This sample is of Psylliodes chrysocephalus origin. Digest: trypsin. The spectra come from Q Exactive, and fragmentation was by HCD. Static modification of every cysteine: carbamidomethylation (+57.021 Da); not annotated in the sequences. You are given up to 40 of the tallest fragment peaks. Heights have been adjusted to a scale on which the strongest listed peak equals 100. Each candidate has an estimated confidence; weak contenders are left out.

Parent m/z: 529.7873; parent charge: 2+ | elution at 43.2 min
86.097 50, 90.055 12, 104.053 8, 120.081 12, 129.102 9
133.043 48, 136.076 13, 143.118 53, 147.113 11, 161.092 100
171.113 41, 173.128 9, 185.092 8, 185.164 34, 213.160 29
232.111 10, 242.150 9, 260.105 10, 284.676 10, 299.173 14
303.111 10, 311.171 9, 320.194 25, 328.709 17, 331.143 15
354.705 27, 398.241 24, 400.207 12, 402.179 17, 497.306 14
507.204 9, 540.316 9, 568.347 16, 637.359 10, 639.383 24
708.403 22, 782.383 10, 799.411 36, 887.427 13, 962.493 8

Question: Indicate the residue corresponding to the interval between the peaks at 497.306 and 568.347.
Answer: The peaks are 71.041 apart, matching alanine (A) with residue mass 71.037.

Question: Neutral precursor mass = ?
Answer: Taking the proton mass 1.00728 off the m/z and then multiplying by 2 gives 1057.560 Da.

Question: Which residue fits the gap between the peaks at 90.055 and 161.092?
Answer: Here the gap is 71.037, a match for alanine (A) with its residue mass of 71.037.

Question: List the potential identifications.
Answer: VLGQVAACVAA, confident, 99%

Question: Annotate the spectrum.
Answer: 90.055 = y1 +A, 161.092 = y2 +A, 213.160 = b2 +VL, 398.241 = b4 +GQ, 497.306 = b5 +V, 568.347 = b6 +A, 639.383 = b7 +A, 799.411 = b8 +C, 242.150 = y3-H2O, 402.179 = y4-H2O, 782.383 = b8-NH3, 185.164 = a2, 143.118 = LG-CO internal, 171.113 = LG internal, 232.111 = CV-CO internal, 260.105 = CV internal, 299.173 = LGQ internal, 303.111 = AAC internal, 331.143 = ACV internal, 86.097 = imm(L/I), 133.043 = imm(C(cam))

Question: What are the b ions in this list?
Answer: b2, b4, b5, b6, b7 and b8.

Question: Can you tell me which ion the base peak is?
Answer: Identity of m/z 161.092: y2 - the last 2 residues (AA), charge 1+.

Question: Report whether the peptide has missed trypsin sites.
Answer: Zero.